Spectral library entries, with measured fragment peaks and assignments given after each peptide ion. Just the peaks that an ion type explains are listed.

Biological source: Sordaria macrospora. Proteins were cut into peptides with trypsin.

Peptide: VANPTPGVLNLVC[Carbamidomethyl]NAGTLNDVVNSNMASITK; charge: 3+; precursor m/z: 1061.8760
228.134 : 6.6 [int. LN]
248.160 : 30.2 [y2]
254.150 : 9.7 [int. PGV]
275.082 : 6.9 [int. C[Carbamidomethyl]N]
285.156 : 40.2 [b3]
295.142 : 4.9 [int. NPT-18]
313.150 : 6.0 [int. NPT]
329.144 : 6.6 [int. NDV]
343.161 : 6.0 [int. LND]
346.119 : 6.8 [int. C[Carbamidomethyl]NA]
361.244 : 11.5 [y3]
367.234 : 5.7 [int. PGVL]
448.278 : 35.9 [y4]
465.247 : 15.7 [b5-18]
466.236 : 20.2 [b5-17]
481.277 : 9.5 [int. PGVLN]
483.257 : 37.5 [b5]
519.315 : 21.0 [y5]
594.362 : 13.6 [int. PGVLNL]
650.356 : 10.0 [y6]
719.370 : 6.5 [b8-17]
736.397 : 21.2 [b8]
764.392 : 15.2 [y7]
849.486 : 11.2 [b9]
851.427 : 30.8 [y8]
948.452 : 7.7 [y9-17]
963.531 : 6.5 [b10]
965.474 : 90.8 [y9]
1047.508 : 11.9 [y10-17]
1059.572 : 7.1 [b11-17]
1064.539 : 100.0 [y10]
1076.616 : 9.0 [b11]
1158.657 : 6.5 [b12-17]
1163.611 : 30.3 [y11]
1175.687 : 16.0 [b12]
1278.640 : 36.4 [y12]
1392.682 : 68.6 [y13]
1505.762 : 24.0 [y14]
1646.813 : 13.4 [y16-17]
1663.832 : 23.5 [y16]
2684.343 : 16.5 [y26-17]
Certainty: 99%

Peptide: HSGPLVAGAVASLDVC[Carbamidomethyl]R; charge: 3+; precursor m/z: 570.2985
129.066 : 2.1 [int. AG]
143.118 : 5.1 [int. VA-28]
159.077 : 1.5 [int. AS]
171.113 : 4.4 [int. VA]
173.128 : 4.0 [int. SL-28]
175.119 : 8.2 [y1]
183.113 : 1.3 [int. SL-18]
200.103 : 3.6 [int. AGA]
201.123 : 2.9 [int. SL]
225.099 : 1.6 [b2]
228.133 : 3.6 [int. VAG]
296.167 : 3.1 [b6^2]
316.149 : 2.0 [int. SLD]
318.123 : 6.4 [y2-17]
331.683 : 12.3 [b7^2]
335.148 : 6.9 [y2]
360.196 : 14.0 [b8^2]
395.713 : 8.2 [b9^2]
417.190 : 1.4 [y3-17]
434.218 : 31.4 [y3]
464.261 : 1.5 [a5]
492.257 : 21.1 [b5]
532.221 : 1.5 [y4-17]
549.245 : 40.1 [y4]
563.329 : 4.4 [a6]
573.312 : 4.5 [b6-18]
591.325 : 32.4 [b6]
662.334 : 31.8 [y5]
701.370 : 7.2 [b8-18]
719.383 : 58.3 [b8]
749.361 : 85.7 [y6]
762.428 : 9.7 [a9]
772.414 : 8.5 [b9-18]
790.419 : 100.0 [b9]
802.393 : 8.3 [y7-18]
803.377 : 2.1 [y7-17]
820.400 : 97.2 [y7]
889.489 : 13.7 [b10]
901.460 : 1.4 [y8-18]
919.467 : 25.8 [y8]
990.504 : 3.6 [y9]
1047.529 : 16.0 [y10]
1118.562 : 4.5 [y11]
Certainty: 99%